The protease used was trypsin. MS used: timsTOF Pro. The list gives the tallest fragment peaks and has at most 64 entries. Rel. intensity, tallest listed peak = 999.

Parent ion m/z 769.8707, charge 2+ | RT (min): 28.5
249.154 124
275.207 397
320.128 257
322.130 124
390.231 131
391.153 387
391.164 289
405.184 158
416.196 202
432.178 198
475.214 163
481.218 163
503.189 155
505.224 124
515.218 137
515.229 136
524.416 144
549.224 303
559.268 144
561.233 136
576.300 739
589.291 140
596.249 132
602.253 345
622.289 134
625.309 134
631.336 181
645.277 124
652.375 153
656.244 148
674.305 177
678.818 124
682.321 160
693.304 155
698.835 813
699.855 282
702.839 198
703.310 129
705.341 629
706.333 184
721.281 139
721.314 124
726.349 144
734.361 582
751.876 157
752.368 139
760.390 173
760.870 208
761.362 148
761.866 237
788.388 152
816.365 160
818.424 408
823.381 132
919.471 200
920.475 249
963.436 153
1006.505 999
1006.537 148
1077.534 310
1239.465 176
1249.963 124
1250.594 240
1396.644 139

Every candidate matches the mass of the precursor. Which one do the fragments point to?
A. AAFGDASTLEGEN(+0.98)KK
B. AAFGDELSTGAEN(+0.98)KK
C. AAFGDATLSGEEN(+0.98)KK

A

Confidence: 98%
Annotation: 275.207: y2, 390.231: y3, 515.229: b6-H2O, 559.268: y5-NH3, 576.300: y5, 602.253: b7-H2O, 625.309: y12^2, 698.835: y13^2, 703.310: b8-H2O, 705.341: y6, 721.314: b8, 734.361: y14^2, 760.870: p-H2O^2, 761.362: p-NH3^2, 761.866: p-NH3^2 M+1, 818.424: y7, 919.471: y8, 963.436: b10, 1006.505: y9, 1077.534: y10, 1396.644: y13